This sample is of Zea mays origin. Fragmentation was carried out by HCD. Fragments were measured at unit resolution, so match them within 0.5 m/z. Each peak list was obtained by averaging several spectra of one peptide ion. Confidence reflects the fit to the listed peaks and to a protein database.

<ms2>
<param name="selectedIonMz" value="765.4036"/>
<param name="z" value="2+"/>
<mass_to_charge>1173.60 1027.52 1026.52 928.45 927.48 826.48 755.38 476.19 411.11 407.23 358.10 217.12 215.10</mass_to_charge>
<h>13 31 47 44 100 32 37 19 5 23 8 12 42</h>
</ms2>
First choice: LENFVTAYGQFLK
P(correct): 99%
Next best: none
Matched intensity: 94%; Residues whose order the peaks leave open: L1-N3, Y8-Q10, F11-K13
Interpreted peaks: 407.23 y3, 755.38 y6, 826.48 y7, 927.48 y8, 1026.52 y9, 1173.60 y10, 215.10 a2, 476.19 a4, 928.45 y8 isotope, 1027.52 y9 isotope